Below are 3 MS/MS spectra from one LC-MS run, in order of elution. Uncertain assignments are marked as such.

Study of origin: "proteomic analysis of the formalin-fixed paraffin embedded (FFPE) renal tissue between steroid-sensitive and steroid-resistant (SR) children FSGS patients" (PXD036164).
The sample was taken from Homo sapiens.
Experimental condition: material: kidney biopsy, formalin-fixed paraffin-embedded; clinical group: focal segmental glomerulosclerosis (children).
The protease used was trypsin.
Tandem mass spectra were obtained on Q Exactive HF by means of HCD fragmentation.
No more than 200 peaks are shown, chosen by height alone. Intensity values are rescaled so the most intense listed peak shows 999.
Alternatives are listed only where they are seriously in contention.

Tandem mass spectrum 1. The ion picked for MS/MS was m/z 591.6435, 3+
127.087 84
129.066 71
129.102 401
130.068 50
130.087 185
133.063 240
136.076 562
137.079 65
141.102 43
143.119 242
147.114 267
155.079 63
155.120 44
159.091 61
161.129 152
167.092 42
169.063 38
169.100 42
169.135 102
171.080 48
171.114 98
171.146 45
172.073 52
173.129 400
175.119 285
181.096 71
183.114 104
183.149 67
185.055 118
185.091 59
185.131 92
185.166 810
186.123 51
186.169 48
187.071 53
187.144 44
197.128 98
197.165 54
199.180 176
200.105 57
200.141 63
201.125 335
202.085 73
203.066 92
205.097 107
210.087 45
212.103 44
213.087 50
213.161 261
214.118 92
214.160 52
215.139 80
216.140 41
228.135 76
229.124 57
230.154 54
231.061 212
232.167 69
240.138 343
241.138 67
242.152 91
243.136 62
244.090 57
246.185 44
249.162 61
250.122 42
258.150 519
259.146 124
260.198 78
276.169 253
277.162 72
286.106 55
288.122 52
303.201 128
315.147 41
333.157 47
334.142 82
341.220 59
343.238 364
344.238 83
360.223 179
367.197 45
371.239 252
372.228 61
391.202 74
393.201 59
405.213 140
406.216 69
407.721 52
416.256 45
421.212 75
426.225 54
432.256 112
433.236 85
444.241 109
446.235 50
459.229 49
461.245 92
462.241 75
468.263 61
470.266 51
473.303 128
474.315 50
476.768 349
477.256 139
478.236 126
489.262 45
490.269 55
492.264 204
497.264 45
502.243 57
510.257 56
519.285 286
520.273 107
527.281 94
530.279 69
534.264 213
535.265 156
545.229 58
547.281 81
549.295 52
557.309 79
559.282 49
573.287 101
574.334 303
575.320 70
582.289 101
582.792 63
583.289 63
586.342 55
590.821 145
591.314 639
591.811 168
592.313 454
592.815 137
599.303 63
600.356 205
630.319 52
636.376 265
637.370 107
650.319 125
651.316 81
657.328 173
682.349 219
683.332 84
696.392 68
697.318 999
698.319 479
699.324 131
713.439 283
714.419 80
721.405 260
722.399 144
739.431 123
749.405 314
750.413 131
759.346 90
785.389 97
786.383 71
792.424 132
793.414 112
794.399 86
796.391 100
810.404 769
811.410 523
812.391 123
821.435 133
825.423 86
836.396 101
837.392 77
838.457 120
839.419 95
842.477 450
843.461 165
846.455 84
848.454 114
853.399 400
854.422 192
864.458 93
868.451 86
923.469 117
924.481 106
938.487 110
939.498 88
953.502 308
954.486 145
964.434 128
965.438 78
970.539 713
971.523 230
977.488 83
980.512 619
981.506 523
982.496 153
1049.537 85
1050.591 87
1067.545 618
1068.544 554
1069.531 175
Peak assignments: 147.114 -> y1, 519.285 -> y5, 682.349 -> y6, 796.391 -> y7, 853.399 -> y8, 276.169 -> b2, 461.245 -> b4, 574.334 -> b5, 721.405 -> b6, 489.262 -> b9^2, 129.102 -> y1-H2O, 130.087 -> y1-NH3, 200.141 -> y2-H2O, 201.125 -> y2-NH3, 502.243 -> y5-NH3, 333.157 -> y6-NH3^2, 836.396 -> y8-NH3, 964.434 -> y9-NH3, 683.332 -> y13-H2O^2, 259.146 -> b2-NH3, 557.309 -> b5-NH3, 136.076 -> imm Y, 137.079 -> imm Y+i, 837.392 -> y8-NH3+i, 965.438 -> y9-NH3+i
Matches: {"KFNALFAQGNYSE(me)AAK": "40%", "KFNALFAQGNYSEAAK(me)": "30%", "anything else": "30%"}
Localization is not certain.

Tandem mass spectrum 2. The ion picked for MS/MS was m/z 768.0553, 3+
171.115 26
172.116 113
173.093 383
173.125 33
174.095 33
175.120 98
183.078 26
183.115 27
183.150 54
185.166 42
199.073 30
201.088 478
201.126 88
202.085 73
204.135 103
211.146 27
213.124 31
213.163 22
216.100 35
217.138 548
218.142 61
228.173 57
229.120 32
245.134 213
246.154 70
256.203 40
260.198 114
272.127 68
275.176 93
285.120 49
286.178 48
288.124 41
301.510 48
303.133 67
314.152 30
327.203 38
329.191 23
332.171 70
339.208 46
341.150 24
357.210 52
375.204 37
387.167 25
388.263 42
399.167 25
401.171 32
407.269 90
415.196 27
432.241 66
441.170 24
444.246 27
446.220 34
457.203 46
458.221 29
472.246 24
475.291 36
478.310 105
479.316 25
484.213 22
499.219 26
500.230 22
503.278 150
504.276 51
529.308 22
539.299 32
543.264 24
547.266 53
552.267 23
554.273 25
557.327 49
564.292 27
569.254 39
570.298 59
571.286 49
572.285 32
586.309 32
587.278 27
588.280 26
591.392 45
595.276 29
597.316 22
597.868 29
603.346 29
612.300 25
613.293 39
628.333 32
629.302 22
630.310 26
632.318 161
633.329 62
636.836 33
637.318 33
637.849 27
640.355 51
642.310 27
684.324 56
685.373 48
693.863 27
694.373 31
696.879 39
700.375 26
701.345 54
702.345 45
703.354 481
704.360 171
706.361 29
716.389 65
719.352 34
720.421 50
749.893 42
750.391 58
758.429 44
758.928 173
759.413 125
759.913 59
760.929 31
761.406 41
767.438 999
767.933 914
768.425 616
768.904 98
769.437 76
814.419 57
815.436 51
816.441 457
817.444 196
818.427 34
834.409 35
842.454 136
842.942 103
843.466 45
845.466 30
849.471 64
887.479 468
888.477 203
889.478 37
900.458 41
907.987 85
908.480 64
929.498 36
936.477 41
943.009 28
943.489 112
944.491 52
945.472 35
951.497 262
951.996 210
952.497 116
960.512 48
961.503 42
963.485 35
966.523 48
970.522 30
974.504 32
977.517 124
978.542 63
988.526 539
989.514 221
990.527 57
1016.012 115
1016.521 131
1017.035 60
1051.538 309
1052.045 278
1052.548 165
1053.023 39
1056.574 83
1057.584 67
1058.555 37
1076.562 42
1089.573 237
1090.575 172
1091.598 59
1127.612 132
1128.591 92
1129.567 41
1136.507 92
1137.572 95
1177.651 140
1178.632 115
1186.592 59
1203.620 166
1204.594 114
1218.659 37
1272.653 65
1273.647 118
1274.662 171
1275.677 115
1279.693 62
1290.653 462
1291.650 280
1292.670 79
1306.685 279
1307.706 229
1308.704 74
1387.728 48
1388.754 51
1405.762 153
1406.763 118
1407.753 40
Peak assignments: 204.135 -> y2, 275.176 -> y3, 388.263 -> y4, 475.291 -> y5, 603.346 -> y6, 845.466 -> y8, 974.504 -> y9, 1137.572 -> y10, 1279.693 -> y11, 640.355 -> y11^2, 696.879 -> y12^2, 760.929 -> y13^2, 842.454 -> y14^2, 907.987 -> y15^2, 951.497 -> y16^2, 1016.012 -> y17^2, 1051.538 -> y18^2, 201.088 -> b2, 272.127 -> b3, 401.171 -> b4, 183.078 -> b2-H2O, 173.093 -> a2, 174.095 -> a2+i, 951.996 -> y16^2+i, 952.497 -> y16^2+2i, 1016.521 -> y17^2+i, 1052.045 -> y18^2+i, 1052.548 -> y18^2+2i
Matches: {"AEAESMYQIK(me)YEELQSLAGK": "40%", "AEAESMYQIKYE(me)ELQSLAGK": "20%", "AEAESMYQIKYEE(me)LQSLAGK": "20%", "anything else": "20%"}
Localization is not certain.

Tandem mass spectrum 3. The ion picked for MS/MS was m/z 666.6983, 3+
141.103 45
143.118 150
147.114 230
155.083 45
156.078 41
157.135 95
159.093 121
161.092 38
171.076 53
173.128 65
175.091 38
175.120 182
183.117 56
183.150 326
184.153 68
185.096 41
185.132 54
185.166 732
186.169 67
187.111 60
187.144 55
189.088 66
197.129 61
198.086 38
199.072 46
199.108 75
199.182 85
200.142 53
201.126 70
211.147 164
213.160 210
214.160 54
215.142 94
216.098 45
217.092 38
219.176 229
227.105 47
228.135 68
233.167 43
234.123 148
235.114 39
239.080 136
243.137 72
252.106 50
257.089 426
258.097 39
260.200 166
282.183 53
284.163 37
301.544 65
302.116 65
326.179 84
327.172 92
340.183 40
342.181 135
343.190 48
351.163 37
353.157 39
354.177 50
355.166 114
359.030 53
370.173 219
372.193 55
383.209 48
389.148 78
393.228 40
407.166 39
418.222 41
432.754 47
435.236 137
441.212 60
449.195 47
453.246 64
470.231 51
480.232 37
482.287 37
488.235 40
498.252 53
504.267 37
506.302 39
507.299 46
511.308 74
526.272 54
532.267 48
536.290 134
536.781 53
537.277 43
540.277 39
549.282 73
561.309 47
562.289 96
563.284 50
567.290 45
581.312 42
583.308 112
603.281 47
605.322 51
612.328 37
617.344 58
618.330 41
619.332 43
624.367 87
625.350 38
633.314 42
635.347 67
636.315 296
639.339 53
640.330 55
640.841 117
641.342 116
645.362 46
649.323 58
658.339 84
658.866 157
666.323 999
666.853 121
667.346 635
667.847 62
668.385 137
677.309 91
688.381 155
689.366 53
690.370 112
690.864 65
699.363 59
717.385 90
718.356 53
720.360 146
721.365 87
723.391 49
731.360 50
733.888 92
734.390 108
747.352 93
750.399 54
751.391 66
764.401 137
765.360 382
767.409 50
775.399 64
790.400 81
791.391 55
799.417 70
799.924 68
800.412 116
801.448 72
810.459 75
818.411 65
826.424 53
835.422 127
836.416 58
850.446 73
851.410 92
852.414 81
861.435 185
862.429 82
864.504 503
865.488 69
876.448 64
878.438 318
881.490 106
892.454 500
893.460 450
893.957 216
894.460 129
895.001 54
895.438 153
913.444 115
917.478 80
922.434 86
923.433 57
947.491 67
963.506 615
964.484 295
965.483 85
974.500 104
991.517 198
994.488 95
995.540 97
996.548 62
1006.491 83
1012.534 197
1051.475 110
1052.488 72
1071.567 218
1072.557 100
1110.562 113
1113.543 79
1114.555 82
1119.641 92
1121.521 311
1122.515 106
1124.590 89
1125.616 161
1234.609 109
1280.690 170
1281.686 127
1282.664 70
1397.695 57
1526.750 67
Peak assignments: 147.114 -> y1, 260.200 -> y2, 504.267 -> y4, 617.344 -> y5, 688.381 -> y6, 995.540 -> y8, 1110.562 -> y9, 612.328 -> y10^2, 1280.690 -> y11, 640.841 -> y11^2, 690.370 -> y12^2, 733.888 -> y13^2, 799.417 -> y14^2, 213.160 -> b2, 532.267 -> b5, 775.399 -> b8, 790.400 -> y14-H2O^2, 282.183 -> b3-H2O, 917.478 -> b17-H2O^2, 185.166 -> a2, 186.169 -> a2+i, 641.342 -> y11^2+i, 734.390 -> y13^2+i, 799.924 -> y14^2+i, 996.548 -> y8+i, 1281.686 -> y11+i
Matches: {"VISTMSVGIDH(cam)LALDEIK": "70%", "anything else": "30%"}